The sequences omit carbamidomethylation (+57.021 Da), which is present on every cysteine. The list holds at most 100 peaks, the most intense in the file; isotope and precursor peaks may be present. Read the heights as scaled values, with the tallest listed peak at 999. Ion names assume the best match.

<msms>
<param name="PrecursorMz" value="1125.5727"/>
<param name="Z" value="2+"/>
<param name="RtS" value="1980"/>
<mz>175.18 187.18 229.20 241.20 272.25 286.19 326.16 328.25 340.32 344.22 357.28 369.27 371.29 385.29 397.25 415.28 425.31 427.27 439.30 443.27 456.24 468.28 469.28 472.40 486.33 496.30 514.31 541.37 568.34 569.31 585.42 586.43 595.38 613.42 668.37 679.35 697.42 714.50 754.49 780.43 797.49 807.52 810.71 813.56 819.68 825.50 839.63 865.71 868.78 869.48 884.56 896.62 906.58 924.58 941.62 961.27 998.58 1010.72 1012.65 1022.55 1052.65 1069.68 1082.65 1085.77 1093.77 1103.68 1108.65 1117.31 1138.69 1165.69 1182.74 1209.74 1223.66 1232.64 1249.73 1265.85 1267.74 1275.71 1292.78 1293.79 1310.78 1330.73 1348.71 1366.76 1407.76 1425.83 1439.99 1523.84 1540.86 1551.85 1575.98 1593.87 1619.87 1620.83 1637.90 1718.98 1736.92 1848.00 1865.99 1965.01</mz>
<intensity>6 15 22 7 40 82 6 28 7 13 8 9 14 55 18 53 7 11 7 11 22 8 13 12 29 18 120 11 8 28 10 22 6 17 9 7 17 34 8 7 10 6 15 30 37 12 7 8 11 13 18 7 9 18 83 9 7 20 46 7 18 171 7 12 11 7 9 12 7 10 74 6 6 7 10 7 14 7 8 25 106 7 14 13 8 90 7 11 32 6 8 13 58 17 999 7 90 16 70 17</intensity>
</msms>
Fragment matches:
272.25	y2 +PR
586.43	y5 +NTV
714.50	y6 +Q
813.56	y7 +V
941.62	y9 +GA
1012.65	y10 +A
1069.68	y11 +G
1182.74	y12 +L
1310.78	y13 +Q
1425.83	y14 +D
1540.86	y15 +D
1637.90	y16 +P
819.68	y16^2+
1736.92	y17 +V
1865.99	y18 +E
286.19	b3 +DAV
385.29	b4 +V
514.31	b5 +E
569.31	y5-17
1293.79	y13-17
1619.87	y16-18
486.33	a5
Likeliest peptide: DAVVEVPDDQLGAGAVQNTVPR (0.99)
Modified residues: none; Elemental formula: C95H156N28O35; Theoretical neutral mass: 2249.1288 Da; Precursor mass error: +0.9 ppm; Backbone bonds with an ion: 15 of 21; Stretches of unproven order: D1-V3, G14-A15, N18-V20, P21-R22

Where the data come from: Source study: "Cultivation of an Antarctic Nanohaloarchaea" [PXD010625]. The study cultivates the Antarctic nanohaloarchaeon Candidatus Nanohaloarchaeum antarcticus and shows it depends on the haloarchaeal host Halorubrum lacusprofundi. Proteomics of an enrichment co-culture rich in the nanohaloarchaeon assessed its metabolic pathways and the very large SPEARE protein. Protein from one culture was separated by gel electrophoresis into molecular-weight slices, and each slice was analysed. Experimental condition: run type: fraction series; organism: Candidatus Nanohaloarchaeum antarcticus with Halorubrum lacusprofundi (enrichment co-culture); material: cells (whole cell protein extract); extract: SDS-PAGE gel slice, in-gel trypsin digest; fraction: gel slice below 52 kDa. The protease here was trypsin. Mass spectrometer used: Orbitrap Fusion Lumos. Fragments were measured at unit resolution, so match them within 0.5 m/z.